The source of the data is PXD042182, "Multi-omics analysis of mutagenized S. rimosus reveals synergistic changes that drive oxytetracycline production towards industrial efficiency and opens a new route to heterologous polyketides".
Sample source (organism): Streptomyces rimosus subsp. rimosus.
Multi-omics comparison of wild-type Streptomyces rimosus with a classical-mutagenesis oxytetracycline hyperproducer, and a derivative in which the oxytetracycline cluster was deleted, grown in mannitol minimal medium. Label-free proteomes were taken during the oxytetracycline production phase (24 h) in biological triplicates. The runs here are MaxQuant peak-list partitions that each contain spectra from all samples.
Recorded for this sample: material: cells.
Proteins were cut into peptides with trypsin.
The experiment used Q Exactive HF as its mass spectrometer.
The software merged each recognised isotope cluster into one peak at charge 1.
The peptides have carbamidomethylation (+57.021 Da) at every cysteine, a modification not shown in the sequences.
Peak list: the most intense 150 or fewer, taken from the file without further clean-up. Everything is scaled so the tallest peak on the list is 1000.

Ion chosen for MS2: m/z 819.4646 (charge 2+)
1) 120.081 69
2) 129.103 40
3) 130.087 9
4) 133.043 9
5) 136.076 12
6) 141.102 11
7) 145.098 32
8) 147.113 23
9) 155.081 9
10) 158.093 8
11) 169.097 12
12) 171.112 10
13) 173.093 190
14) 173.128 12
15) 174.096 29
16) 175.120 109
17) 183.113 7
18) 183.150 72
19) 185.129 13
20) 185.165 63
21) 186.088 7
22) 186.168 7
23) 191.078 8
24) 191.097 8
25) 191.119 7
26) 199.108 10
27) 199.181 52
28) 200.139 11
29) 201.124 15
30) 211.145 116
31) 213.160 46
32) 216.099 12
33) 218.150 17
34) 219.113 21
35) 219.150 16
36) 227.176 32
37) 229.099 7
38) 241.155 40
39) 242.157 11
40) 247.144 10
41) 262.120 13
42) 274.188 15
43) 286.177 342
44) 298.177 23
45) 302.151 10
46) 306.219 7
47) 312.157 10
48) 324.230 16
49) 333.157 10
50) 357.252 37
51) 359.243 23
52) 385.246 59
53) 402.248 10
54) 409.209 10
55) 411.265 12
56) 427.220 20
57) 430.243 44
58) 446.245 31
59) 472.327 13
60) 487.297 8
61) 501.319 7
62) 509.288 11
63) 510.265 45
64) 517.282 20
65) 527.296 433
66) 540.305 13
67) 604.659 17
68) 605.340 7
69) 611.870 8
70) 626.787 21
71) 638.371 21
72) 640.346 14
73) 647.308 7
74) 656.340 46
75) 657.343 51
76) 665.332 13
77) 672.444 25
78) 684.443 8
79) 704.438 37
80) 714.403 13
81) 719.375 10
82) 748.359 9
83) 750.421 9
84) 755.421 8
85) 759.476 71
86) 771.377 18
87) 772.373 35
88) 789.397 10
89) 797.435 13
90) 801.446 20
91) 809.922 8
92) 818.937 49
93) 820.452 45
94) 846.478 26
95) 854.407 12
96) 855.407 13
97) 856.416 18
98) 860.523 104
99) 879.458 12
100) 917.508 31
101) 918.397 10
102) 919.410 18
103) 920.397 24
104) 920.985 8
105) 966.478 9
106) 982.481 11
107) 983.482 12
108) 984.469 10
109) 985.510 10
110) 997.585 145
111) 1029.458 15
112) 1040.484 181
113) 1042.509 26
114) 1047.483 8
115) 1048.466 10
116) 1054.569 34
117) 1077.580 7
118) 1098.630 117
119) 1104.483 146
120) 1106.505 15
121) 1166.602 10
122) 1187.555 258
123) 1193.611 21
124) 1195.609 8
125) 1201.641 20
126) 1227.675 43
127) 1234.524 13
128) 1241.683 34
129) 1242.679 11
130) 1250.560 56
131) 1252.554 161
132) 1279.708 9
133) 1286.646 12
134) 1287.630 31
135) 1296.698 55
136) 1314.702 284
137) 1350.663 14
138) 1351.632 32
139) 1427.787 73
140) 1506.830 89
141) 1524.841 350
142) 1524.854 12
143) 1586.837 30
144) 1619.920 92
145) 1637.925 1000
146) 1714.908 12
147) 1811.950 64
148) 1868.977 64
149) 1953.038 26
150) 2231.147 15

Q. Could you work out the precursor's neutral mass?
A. The neutral mass is 1636.915 Da, from (m/z − 1.00728) × 2.

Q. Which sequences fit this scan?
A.
#1 IPISETHTSSIIALR (high, 99%)

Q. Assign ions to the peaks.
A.
  175.120 y1+
  359.243 y3+
  472.327 y4+
  672.444 y6+
  759.476 y7+
  860.523 y8+
  997.585 y9+
  1098.630 y10+
  1227.675 y11+
  1314.702 y12+
  1427.787 y13+
  714.403 y13++
  1524.841 y14+
  211.145 b2+
  324.230 b3+
  411.265 b4+
  540.305 b5+
  879.458 b8+
  1166.602 b11+
  1279.708 b12+
  640.346 b12++
  158.093 y1-NH3+
  605.340 y11-H2O++
  1296.698 y12-H2O+
  1506.830 y14-H2O+
  306.219 b3-H2O+
  183.150 a2+
  1637.925 parent+
  298.177 internal PIS
  385.246 internal SIIA
  427.220 internal PISE
  665.332 internal PISETH

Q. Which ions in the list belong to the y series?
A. y1, y3, y4, y6, y7, y8, y9, y10, y11, y12, y13 and y14.

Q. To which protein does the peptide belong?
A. Major membrane protein I (mmpI1, A0ABY3YTM6), residues 402 to 416.